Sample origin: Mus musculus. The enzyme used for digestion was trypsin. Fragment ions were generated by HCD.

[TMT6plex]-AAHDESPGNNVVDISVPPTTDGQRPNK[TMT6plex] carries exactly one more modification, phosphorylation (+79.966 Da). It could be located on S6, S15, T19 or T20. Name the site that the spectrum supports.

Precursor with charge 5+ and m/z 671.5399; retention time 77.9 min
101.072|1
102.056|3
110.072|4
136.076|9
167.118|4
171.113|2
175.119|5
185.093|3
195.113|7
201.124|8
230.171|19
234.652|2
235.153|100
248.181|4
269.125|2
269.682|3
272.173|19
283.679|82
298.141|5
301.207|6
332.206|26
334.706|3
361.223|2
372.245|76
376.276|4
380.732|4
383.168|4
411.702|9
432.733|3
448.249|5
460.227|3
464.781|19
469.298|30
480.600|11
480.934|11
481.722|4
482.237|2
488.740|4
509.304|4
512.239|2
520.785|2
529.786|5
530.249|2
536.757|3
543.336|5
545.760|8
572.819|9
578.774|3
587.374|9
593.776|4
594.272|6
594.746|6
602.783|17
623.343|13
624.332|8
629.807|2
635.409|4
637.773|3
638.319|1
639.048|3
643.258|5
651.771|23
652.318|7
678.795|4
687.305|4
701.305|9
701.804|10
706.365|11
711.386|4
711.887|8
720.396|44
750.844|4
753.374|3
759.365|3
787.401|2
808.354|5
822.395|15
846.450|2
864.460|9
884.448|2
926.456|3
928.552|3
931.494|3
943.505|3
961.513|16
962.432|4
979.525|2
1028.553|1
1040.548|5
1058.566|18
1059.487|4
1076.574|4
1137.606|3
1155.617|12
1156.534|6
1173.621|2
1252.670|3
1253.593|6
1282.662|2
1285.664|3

Evidence: b9(2+) at 594.746, b10(2+) at 651.771 and b11(2+) at 701.305. Fits S6. Does not fit S15. Compatible with y9(2+) at 623.343, b10(2+) at 651.771 and y11(2+) at 720.396: S6. Not compatible: T19. With the modification on S6 there is a fit to y9(2+) at 623.343, b10(2+) at 651.771 and y11(2+) at 720.396; with it on T20 there is not. site: S6 | peptide: [TMT6plex]-AAHDES[Phospho]PGNNVVDISVPPTTDGQRPNK[TMT6plex].

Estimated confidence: 0.99
Identified fragments:
- 376.276: y1
- 587.374: y3
- 928.552: y6
- 464.781: y6(2+)
- 572.819: y8(2+)
- 623.343: y9(2+)
- 448.249: y10(3+)
- 720.396: y11(2+)
- 480.600: y11(3+)
- 301.207: b1
- 372.245: b2
- 509.304: b3
- 624.332: b4
- 753.374: b5
- 594.746: b9(2+)
- 651.771: b10(2+)
- 701.305: b11(2+)
- 750.844: b12(2+)
- 808.354: b13(2+)
- 711.386: y11-H2O(2+)
- 711.887: y11-NH3(2+)
- 822.395: b6-H3PO4
- 411.702: b6-H3PO4(2+)
- 460.227: b7-H3PO4(2+)
- 488.740: b8-H3PO4(2+)
- 545.760: b9-H3PO4(2+)
- 602.783: b10-H3PO4(2+)
- 643.258: b10-NH3(2+)
- 652.318: b11-H3PO4(2+)
- 759.365: b13-H3PO4(2+)
- 269.125: PGN internal
- 383.168: PGNN internal
- 482.237: PGNNV internal
- 512.239: PPTTD internal
- 101.072: immonium Q
- 102.056: immonium E
- 110.072: immonium H
- 230.171: whole tag
- 480.934: y11(3+)+i
- 701.804: b11(2+)+i